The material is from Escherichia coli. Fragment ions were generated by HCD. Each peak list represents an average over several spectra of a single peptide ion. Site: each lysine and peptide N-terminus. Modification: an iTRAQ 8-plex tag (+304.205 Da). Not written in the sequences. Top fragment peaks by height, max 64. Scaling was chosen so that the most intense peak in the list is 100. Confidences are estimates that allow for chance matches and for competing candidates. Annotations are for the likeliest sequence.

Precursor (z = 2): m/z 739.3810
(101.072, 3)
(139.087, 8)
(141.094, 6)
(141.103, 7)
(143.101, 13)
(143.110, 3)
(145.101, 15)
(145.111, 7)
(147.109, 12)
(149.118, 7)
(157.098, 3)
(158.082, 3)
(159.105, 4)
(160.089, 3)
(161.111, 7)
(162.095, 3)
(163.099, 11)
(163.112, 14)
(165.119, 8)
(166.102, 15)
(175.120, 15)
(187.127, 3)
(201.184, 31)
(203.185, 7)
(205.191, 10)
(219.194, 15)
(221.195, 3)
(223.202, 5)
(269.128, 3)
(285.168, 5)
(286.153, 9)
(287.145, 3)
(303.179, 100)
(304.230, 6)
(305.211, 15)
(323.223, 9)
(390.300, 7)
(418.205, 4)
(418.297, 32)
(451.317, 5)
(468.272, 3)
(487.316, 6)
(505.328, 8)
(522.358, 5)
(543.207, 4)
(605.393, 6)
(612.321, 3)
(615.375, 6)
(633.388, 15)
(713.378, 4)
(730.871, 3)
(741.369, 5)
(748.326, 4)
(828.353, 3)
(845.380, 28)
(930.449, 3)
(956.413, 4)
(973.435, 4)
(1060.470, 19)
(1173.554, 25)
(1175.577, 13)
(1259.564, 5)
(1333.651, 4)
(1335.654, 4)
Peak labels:
175.120: y1
303.179: y2
418.205: y3
748.326: y7
845.380: y8
973.435: y9
1060.470: y10
418.297: b1
505.328: b2
633.388: b3
1175.577: b9
285.168: y2-H2O
286.153: y2-NH3
828.353: y8-NH3
956.413: y9-NH3
487.316: b2-H2O
615.375: b3-H2O
390.300: a1
605.393: a3
730.871: p-NH3++
543.207: internal PGGSED
101.072: immonium Q
305.211: intact tag
Hits:
- LSQPGGSEDQR, 99%
PTMs: only the fixed ones | Elemental formula: C53[13C]7H100N19[15N]O23 | Monoisotopic mass: 1476.7475 Da | Share of listed intensity explained: 51% | Species: Escherichia coli